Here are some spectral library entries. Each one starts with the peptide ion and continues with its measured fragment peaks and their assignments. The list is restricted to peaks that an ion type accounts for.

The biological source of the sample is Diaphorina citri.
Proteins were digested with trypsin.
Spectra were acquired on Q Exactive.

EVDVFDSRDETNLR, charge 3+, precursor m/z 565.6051
(120.081, 23.56) immonium F
(158.092, 8.23) y1-NH3
(175.119, 17.58) y1
(187.108, 39.53) internal VD-CO
(201.123, 70.31) a2
(211.108, 27.10) b2-H2O
(215.103, 7.64) internal VD
(263.103, 6.46) internal FD
(271.176, 6.19) y2-NH3
(288.200, 7.46) y2
(326.135, 40.01) b3-H2O
(495.751, 100.00) y8^2
(503.295, 16.03) y4
(553.266, 20.54) y9^2
(553.767, 21.90) y9^2 M+1
(626.801, 75.49) y10^2
(632.331, 11.69) y5
(676.334, 25.66) y11^2
(733.847, 59.57) y12^2
(747.357, 10.73) y6
Reliability: 99%

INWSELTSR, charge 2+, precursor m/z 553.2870
(86.097, 100.00) immonium L/I
(159.091, 29.22) immonium W
(175.118, 5.82) y1
(211.108, 7.78) b2-NH3
(228.134, 28.27) b2
(363.201, 10.44) y3
(476.283, 10.96) y4
(605.324, 17.85) y5
(692.358, 47.44) y6
(878.430, 34.40) y7
(992.483, 11.28) y8
Reliability: 99%

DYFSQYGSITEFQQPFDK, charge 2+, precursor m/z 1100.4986
(183.112, 2.17) internal SI-H2O
(198.088, 2.42) internal SQ-H2O
(201.123, 2.55) internal SI
(207.113, 5.07) internal FS-CO
(216.098, 15.53) internal SQ
(226.119, 3.62) internal QP
(235.108, 11.94) internal FS
(251.102, 44.65) a2
(262.139, 15.39) y2
(276.133, 5.30) internal FQ
(279.097, 52.39) b2
(308.124, 3.05) internal YGS
(345.157, 4.23) internal FSQ-H2O
(360.155, 9.24) internal PFD
(363.167, 10.14) internal FSQ
(378.167, 3.99) internal TEF
(408.157, 7.22) b3-H2O
(409.208, 12.49) y3
(426.165, 20.73) b3
(495.186, 9.68) b4-H2O
(506.262, 100.00) y4
(513.199, 7.20) b4
(616.302, 5.94) y5-H2O
(617.293, 23.73) y5-NH3
(623.251, 7.38) b5-H2O
(634.313, 9.77) y5
(641.257, 7.24) b5
(745.358, 9.83) y6-NH3
(762.375, 9.04) y6
(804.319, 7.17) b6
(891.424, 5.08) y7-H2O
(909.449, 20.18) y7
(1038.485, 5.66) y8
(1139.536, 34.40) y9
(1252.619, 12.42) y10
(1253.619, 12.85) y10 M+1
(1339.668, 9.09) y11
(1379.652, 7.40) y12-NH3
(1396.684, 33.57) y12
(1397.676, 38.09) y12 M+1
(1559.744, 17.61) y13
(1560.751, 21.19) y13 M+1
Reliability: 99%